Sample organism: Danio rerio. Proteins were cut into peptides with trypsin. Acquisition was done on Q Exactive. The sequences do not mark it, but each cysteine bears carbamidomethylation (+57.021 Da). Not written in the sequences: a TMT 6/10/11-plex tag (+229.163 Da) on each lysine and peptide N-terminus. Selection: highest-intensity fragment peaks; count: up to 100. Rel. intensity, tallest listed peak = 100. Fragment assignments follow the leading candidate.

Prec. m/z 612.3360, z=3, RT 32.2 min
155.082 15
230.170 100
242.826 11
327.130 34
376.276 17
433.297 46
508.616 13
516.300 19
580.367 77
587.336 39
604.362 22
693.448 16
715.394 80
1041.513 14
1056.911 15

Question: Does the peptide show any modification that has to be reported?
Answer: Negative.

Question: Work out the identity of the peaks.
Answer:
  376.276 y1 +K
  433.297 y2 +G
  580.367 y3 +F
  693.448 y4 +I
  516.300 b3 +AQS
  587.336 b4 +A
  715.394 b5 +Q
  1041.513 b9
  155.082 internal PG
  327.130 internal PGGD
  230.170 cleaved tag

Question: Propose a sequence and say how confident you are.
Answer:
* AQSAQPGGDTIFGK | confident

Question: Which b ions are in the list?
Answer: b3, b4, b5 and b9.